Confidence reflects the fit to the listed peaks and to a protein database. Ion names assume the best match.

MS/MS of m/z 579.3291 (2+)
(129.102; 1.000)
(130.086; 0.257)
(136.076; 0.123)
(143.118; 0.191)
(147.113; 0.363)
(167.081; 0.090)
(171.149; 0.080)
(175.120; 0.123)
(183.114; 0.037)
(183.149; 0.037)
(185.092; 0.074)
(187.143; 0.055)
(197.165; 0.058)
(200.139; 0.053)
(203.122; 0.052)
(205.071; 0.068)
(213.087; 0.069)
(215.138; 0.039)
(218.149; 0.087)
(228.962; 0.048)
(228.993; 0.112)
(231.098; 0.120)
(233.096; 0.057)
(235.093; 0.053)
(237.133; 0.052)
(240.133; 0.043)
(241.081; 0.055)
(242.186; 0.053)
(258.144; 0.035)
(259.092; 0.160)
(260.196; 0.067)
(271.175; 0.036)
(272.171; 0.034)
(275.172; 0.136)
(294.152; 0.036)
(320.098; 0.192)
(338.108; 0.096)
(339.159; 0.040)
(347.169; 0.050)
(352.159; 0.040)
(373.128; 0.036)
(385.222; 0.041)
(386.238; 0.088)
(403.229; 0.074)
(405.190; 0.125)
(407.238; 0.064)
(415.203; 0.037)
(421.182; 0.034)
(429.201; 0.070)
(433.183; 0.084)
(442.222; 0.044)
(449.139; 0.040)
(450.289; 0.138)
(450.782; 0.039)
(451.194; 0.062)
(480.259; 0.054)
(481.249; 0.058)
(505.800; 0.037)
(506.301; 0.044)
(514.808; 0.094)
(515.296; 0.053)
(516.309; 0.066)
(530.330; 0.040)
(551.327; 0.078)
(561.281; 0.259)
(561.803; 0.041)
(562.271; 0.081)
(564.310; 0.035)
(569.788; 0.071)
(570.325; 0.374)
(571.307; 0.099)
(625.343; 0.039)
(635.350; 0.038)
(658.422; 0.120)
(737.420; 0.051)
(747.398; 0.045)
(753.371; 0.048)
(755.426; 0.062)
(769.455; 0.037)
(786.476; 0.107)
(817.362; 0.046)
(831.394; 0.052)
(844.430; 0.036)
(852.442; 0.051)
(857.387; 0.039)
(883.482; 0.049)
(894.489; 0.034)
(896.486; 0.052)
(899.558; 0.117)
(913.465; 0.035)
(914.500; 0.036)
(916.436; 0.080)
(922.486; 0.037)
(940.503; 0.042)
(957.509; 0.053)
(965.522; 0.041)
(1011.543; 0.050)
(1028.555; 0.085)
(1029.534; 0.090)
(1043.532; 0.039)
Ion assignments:
147.113	y1 +K
218.149	y2 +A
275.172	y3 +G
403.229	y4 +Q
516.309	y5 +L
658.422	y6 +K[Methyl]
786.476	y7 +Q
899.558	y8 +L
450.289	y8^2+
514.808	y9^2+ +E
259.092	b2 +EE
755.426	b6
883.482	b7 +Q
940.503	b8 +G
1011.543	b9 +A
129.102	y1-H2O
130.086	y1-NH3
200.139	y2-H2O
258.144	y3-NH3
769.455	y7-NH3
505.800	y9-H2O^2+
506.301	y9-NH3^2+
241.081	b2-H2O
737.420	b6-H2O
922.486	b8-H2O
231.098	a2
570.325	prec-H2O^2+
Matches:
1. EELQK[Methyl]LQGAK [probable]
Mods: methylation on K5
Molecular formula: C50H88N14O17
Mass error: -1.3 ppm
Explained intensity: 45%
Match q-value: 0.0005
Neutral mass: 1156.644 Da
Order not fixed by the main ion series: none

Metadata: Sample details: organism: Metallosphaera javensis; material: whole cells; treatment: none (host monoculture). The proteins underwent trypsin digestion. Acquisition: HCD on Orbitrap Exploris 480.